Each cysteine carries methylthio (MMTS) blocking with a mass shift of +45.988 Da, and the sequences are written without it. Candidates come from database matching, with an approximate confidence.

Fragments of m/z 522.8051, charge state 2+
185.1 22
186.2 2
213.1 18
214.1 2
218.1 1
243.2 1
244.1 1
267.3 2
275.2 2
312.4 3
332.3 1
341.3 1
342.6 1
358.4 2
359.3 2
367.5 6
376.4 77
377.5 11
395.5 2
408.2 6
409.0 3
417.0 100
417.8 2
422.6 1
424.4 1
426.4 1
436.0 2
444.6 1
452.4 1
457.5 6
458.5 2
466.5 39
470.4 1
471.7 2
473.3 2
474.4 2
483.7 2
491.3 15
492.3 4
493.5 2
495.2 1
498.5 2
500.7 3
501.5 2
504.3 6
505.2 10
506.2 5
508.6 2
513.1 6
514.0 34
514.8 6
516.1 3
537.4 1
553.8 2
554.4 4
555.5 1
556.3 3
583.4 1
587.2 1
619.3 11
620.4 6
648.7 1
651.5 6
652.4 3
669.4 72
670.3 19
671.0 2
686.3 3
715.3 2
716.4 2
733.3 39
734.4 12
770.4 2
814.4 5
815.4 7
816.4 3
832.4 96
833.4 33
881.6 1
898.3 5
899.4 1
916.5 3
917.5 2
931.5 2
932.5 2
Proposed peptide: IVVNKDTGAK
Assignment confidence: 99%
Could also be: n/a
Chemical formula: C45H81N13O15
Calculated monoisotopic mass: 1043.5975 Da
Share of listed intensity explained: 72%
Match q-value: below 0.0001
Organism: Bemisia tabaci
Order not fixed by the main ion series: G8-A9
Identified fragments:
mz,ion
417.0,y8++
832.4,y8+
669.4,b6+
733.3,y7+
466.5,y9++
514.0,precursor-H2O++
833.4,y8+ 13C
185.1,a2+
670.3,b6+ 13C
213.1,b2+
491.3,y5+
734.4,y7+ 13C
619.3,y6+
815.4,y8-NH3+
651.5,b6-H2O+
408.2,b4-H2O+
620.4,y6+ 13C
898.3,b9+
814.4,y8-H2O+
492.3,y5+ 13C
554.4,b5+
816.4,y8-NH3+ 13C
275.2,y3+
715.3,y7-H2O+
555.5,b5+ 13C
899.4,b9+ 13C

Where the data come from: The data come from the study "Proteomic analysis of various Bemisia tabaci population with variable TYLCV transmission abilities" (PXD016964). Species: Bemisia tabaci. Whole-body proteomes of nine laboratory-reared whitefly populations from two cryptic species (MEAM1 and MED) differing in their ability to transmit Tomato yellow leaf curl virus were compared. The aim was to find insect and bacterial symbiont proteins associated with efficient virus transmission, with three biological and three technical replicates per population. Sample details: material: whole adult insects; medium: cotton seedlings. The protease used was trypsin. Analysis was carried out on LTQ Orbitrap Velos. Expect fragment mass errors of up to 0.5 m/z.